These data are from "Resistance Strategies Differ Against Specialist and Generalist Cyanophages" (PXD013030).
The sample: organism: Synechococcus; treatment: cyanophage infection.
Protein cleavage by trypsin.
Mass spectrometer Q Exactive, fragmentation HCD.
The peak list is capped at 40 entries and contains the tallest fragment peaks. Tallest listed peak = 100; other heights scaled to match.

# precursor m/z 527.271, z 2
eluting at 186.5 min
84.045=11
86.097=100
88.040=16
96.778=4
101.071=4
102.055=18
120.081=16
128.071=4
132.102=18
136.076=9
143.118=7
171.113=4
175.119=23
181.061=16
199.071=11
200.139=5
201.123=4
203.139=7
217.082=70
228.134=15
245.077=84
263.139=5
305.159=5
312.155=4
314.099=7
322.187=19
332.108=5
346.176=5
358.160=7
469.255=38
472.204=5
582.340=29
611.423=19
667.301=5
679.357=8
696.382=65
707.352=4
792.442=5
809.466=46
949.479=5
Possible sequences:
- DELNLFFR [99%]
Monoisotopic mass: 1052.5291 Da
Precursor neutral mass: 1052.527 Da
Peak annotations:
- 84.045: immonium E-H2O
- 86.097: immonium L/I
- 88.040: a1+
- 102.055: immonium E
- 120.081: immonium F
- 175.119: y1+
- 200.139: int. LN-CO
- 217.082: a2+
- 228.134: int. LN
- 245.077: b2+
- 305.159: y2-NH3+
- 322.187: y2+
- 358.160: b3+
- 469.255: y3+
- 472.204: b4+
- 582.340: y4+
- 679.357: y5-NH3+
- 696.382: y5+
- 792.442: y6-NH3+
- 809.466: y6+